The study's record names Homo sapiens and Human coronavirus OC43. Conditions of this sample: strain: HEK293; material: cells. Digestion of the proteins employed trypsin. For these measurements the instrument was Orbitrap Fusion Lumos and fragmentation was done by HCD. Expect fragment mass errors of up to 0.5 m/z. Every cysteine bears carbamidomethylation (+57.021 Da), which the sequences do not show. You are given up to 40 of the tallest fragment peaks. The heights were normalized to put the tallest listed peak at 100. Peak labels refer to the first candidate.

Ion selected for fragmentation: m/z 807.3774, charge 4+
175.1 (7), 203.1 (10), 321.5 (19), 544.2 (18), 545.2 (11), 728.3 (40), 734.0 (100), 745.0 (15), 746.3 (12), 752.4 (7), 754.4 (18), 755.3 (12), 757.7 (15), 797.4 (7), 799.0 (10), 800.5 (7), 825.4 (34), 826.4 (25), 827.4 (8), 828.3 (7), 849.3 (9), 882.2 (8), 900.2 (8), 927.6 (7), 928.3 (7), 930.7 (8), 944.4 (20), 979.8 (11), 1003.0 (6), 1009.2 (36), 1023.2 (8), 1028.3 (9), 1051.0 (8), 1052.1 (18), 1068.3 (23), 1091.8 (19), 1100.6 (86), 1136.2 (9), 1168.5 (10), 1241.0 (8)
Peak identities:
mz,ion
1028.3,y9
745.0,y13²⁺
930.7,y16²⁺
1009.2,y18²⁺
849.3,b8
754.4,y6-H2O
Candidate: EAEHGPEVSSGEGTENQPDFTAANVYHLLK
Confidence: about even